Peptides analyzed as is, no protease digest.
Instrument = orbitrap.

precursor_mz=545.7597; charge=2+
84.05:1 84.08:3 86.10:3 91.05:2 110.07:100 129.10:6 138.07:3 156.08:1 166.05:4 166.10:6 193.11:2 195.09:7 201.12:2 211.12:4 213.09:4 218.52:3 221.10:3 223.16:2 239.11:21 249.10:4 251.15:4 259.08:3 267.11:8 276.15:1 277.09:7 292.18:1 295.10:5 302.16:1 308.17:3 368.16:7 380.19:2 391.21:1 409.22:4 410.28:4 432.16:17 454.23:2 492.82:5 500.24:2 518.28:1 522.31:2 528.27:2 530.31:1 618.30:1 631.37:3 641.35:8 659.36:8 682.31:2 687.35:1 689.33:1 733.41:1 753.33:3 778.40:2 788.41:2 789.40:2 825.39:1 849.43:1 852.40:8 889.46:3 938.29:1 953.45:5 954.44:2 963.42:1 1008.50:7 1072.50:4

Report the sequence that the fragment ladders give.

The precursor ion (m/z 545.7597, charge 2+) has a neutral mass of 1089.505 Da.

We read the y series from the C-terminus, starting from water plus a proton (19.018):
y1 166.05: +147.03 = M(+15.99)
y2 295.10: +129.05 = E
y3 432.16: +137.06 = H
y5 682.31: +250.15 = a gap that could be H + L/I
y6 753.33: +71.02 = A
y7 852.40: +99.07 = V
y8 953.45: +101.05 = T
The gap from the last y ion to the whole peptide (MH+) is 137.06, which corresponds to H

The b ladder begins at 1.007 (a proton) and is read from the N-terminus:
b2 239.11: +238.10 = a gap that could be H + T
b4 409.22: +170.11 = a gap that could be A + V, or G + L/I
b6 659.36: +250.14 = a gap that could be H + L/I
The whole peptide (MH+ - H2O) lies 413.14 above the last b ion, matching a gap, not read here

That gives HTVA<gap 250.14>HEM(ox); these steps do not settle the rest.

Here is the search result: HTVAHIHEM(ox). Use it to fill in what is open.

Gap 250.14 -> HI (250.143)
Calculated mass 1089.503 Da; observed 1089.505 Da.

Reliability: confident, 99%
Peaks accounted for: 110.07 is immonium H | 239.11 is b2+ | 432.16 is y3+ | 659.36 is b6+ | 641.35 is b6-H2O+ | 852.40 is y7+ | 267.11 is int. HE | 277.09 is y2-H2O+ | 368.16 is y3-CH4SO+ | 295.10 is y2+ | 953.45 is y8+ | 251.15 is int. HI | 211.12 is a2+ | 249.10 is int. HE-H2O | 409.22 is b4+ | 166.05 is y1+ | 753.33 is y6+ | 631.37 is a6+ | 308.17 is int. VAH | 889.46 is y8-CH4SO+ | 86.10 is immonium L/I | 221.10 is b2-H2O+ | 682.31 is y5+ | 788.41 is y7-CH4SO+ | 528.27 is b5-H2O+ | 201.12 is int. TV | 223.16 is int. HI-CO | 454.23 is b8-H2O++ | 391.21 is b4-H2O+ | 689.33 is y6-CH4SO+ | 84.05 is immonium E-H2O | 618.30 is y5-CH4SO+